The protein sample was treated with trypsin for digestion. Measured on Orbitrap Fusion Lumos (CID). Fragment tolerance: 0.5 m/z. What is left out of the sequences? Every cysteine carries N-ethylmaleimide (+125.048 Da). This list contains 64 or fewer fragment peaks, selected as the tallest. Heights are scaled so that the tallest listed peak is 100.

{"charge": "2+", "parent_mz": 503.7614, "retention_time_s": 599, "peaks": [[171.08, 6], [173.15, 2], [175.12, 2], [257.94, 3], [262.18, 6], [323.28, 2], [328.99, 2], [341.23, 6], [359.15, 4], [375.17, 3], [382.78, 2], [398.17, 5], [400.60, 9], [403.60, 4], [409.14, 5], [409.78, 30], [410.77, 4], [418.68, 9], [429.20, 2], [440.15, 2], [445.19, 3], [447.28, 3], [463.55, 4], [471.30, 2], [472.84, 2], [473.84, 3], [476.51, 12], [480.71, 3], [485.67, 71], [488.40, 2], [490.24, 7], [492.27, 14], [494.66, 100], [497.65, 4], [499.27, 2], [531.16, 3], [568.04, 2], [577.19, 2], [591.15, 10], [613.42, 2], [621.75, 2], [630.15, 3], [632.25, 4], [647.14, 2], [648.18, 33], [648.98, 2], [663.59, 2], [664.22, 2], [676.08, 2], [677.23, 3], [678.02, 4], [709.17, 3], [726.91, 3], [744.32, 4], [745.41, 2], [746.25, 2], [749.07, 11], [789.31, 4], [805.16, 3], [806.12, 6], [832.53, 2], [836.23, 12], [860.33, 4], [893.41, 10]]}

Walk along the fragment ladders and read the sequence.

For precursor m/z 503.7614 and charge 2+: neutral mass 1005.508 Da.

y series | from C-terminus | start H2O + H+ (19.018):
y1 175.12: +156.10 = R
y2 262.18: +87.06 = S
y3 375.17: +112.99 = L/I
y4 490.24: +115.07 = D
y5 591.15: +100.91 = T
y6 648.18: +57.03 = G
y7 749.07: +100.89 = T
y8 836.23: +87.16 = S
y9 893.41: +57.18 = G
End of the y ladder to MH+: 113.11 = L/I

For the b series, read from the N-terminus and start from a proton (1.007):
b2 171.08: +170.07 = possibly A + V, or G + L/I (order not shown)
b4 359.15: +188.07 = possibly G + M, or S + T (order not shown)
b ion 632.25: +273.10 = possibly S + W (order not shown)
b ion 832.53: +200.28 = possibly A + E, or L/I + S, or T + V (order not shown)
Spacing between the final b ion and MH+ minus water: 155.97 = R

With a calculated mass of 1005.509 Da, LGSTGTDISR is the matched peptide. The ladders do not distinguish L from I.

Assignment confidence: 0.99
Assigned peaks: p-H2O^2+ (494.66), y6 (648.18), y8-H2O^2+ (409.78), y8 (836.23), y7 (749.07), y9 (893.41), y5 (591.15), y8^2+ (418.68), y4 (490.24), b2 (171.08), b4-H2O (341.23), y2 (262.18), b5-H2O (398.17), b7 (632.25), b4 (359.15), y3 (375.17), b9 (832.53), b6-H2O (499.27), y1 (175.12), y6 M+1 (648.98)